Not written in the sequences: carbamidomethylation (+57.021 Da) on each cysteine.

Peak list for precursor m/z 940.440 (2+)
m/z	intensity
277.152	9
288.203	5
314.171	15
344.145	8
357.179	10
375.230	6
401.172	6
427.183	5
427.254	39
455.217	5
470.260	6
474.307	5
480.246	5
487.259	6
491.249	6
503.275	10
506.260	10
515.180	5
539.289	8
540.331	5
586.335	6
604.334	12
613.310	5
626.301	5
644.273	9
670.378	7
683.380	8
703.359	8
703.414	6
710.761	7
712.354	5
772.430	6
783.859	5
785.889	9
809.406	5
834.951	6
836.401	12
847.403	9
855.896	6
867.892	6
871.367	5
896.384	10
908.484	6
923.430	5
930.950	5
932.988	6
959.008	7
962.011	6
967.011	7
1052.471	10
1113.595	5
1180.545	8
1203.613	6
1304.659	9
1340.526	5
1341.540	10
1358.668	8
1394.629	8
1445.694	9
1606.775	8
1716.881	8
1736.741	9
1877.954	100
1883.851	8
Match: DVVLIDDDVECTMVEK (strong, 90%)
Chemical formula: C78H130N18O31S2; Cleavages seen: 6 of 15; From protein: Protein kinase C delta type (PRKCD, Q05655); Residues: 383-398; Protein's organism: Homo sapiens; Order taken from the database: D1-V3, D6-V9, E10-T12, V14-K16
Peaks accounted for: 427.254 = b4, 314.171 = b3, 896.384 = y7, 506.260 = y4, 375.230 = y3, 1340.526 = y11, 540.331 = b5, 783.859 = y13++

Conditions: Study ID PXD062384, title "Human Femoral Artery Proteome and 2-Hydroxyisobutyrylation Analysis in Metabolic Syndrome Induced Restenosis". Species of origin: Homo sapiens. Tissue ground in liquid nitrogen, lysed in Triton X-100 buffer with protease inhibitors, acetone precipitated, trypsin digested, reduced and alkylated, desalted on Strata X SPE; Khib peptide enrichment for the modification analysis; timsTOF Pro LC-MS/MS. Enzyme used for proteolysis: trypsin. Instrument of acquisition: timsTOF Pro. Fragment peaks have been charge-reduced to 1+ wherever their charge could be determined.